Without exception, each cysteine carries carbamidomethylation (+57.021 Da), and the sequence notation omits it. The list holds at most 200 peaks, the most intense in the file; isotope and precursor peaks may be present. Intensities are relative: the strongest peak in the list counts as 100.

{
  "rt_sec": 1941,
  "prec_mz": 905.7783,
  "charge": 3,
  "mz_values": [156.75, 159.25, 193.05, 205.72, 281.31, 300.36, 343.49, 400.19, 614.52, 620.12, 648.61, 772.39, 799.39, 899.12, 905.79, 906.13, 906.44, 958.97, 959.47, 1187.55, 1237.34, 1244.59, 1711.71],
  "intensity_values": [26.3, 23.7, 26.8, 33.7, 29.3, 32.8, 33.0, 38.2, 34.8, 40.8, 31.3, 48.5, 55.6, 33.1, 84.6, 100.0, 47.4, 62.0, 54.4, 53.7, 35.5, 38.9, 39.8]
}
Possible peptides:
#1 AKGIDNEAPPLTYTGPSEDGTAQVQR (prob. 0.60)
#2 other (prob. 0.40)
Precursor neutral mass: 2714.313 Da
Peak annotations: 958.97 y(18)++, 799.39 b(8)+, 959.47 y(18)++ M+1, 1187.55 y(11)+, 1244.59 y(12)+

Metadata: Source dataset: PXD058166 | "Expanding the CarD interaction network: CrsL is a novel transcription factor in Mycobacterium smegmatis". Taxonomy: Mycolicibacterium smegmatis. Sample details: material: cells; genotype: wild type (untagged); time: stationary phase (24 h); medium: Middlebrook 7H9 with 0.2% glycerol and 0.05% Tween 80; extract: anti-FLAG immunoprecipitation eluate. Protein digestion was performed with trypsin. The mass spectrometer used was Orbitrap Fusion Lumos, with HCD as the fragmentation method.